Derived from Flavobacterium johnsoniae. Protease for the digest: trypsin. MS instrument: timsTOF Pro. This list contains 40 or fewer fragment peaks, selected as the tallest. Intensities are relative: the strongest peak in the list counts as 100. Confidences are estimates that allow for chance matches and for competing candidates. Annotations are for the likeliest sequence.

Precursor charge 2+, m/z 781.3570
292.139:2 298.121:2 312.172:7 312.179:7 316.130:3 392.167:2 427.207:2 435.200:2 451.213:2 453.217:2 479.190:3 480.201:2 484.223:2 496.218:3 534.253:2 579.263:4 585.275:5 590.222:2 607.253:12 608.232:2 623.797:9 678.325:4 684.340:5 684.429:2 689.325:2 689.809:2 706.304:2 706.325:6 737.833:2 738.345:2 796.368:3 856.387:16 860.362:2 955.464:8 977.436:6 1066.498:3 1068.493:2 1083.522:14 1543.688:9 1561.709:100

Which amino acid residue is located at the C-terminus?
Arginine, i.e. R.

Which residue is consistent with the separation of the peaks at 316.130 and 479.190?
The interval measures 163.060 and matches tyrosine (Y), residue mass 163.063.

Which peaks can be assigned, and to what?
- y2, 312.179
- y3, 427.207
- y4, 484.223
- y5, 585.275
- y6, 684.340
- y8, 856.387
- y9, 955.464
- y10, 1083.522
- y11^2, 623.797
- y12^2, 689.325
- y13^2, 737.833
- b3, 316.130
- b4, 479.190
- b5, 607.253
- b6, 706.325
- b9, 977.436
- y10-NH3, 1066.498
- b3-H2O, 298.121
- b5-NH3, 590.222
- b8-H2O, 860.362
- a5, 579.263
- a6, 678.325
- p, 1561.709
- internal-PMY, 392.167

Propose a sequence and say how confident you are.
SPMYQVGDVTGDHR
Confidence: 99%

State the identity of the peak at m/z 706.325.
m/z 706.325 represents b6, namely the first 6 residues (SPMYQV), charge 1+.

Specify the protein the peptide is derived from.
Phosphoribosylformylglycinamidine synthase (purL, A0A1J7BM76), residues 518 to 531.